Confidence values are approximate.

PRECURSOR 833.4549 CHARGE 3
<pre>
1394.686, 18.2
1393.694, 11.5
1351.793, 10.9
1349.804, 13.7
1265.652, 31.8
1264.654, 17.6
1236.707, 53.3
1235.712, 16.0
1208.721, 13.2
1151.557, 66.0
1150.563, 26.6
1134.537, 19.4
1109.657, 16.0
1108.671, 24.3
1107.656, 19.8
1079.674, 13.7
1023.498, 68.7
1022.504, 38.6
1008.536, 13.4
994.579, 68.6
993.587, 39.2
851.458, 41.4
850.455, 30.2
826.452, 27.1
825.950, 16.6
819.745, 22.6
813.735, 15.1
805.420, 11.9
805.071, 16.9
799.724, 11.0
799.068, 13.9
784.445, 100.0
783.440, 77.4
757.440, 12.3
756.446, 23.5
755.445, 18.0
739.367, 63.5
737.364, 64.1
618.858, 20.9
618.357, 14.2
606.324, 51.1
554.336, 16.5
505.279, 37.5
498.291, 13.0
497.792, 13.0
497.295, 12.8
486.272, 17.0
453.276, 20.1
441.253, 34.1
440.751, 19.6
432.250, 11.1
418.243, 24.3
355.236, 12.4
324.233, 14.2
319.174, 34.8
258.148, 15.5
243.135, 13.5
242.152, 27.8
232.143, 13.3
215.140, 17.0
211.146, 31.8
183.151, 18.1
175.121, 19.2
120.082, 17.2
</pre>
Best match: TLRDPSLPLLELQD(cam)IMTSVSGR [90%]
Precursor error: +8.7 ppm
Intensity explained: 37%
Backbone bonds with an ion: 16 of 21
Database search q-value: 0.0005
Precursor neutral mass: 2497.343 Da
Order not fixed by the main ion series: T1-L2, R3-D4, P5-L7, L10-E11
Peak labels:
* 175.121 = y1
* 215.140 = b2
* 232.143 = y2
* 319.174 = y3
* 324.233 = LPL internal
* 418.243 = y4
* 440.751 = b8^2
* 453.276 = PLLE internal
* 486.272 = b4
* 497.295 = b9^2
* 505.279 = y5
* 606.324 = y6
* 618.357 = b11^2
* 618.858 = b11^2 M+1
* 737.364 = y7
* 755.445 = a7
* 783.440 = b7
* 850.455 = y8
* 993.587 = b9
* 1022.504 = y9
* 1150.563 = y10
* 1235.712 = b11

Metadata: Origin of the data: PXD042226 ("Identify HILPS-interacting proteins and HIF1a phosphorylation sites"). The sample derives from Homo sapiens. The study investigates how the hypoxia-induced long non-coding RNA HILPS promotes cell survival under hypoxia. Proteins bound to biotinylated sense HILPS RNA were compared with an antisense RNA control by pull-down and mass spectrometry. In a separate experiment, in vitro kinase reactions of recombinant GST-HIF1a with active PLK1 (T210D) or kinase-dead PLK1 (K82R) were analysed to map HIF1a phosphorylation sites. Recorded for this sample: material: RNA pull-down eluate; treatment: bait: biotinylated antisense HILPS RNA (control). The proteins were cleaved with trypsin. Instrument: Q Exactive; fragmentation: HCD.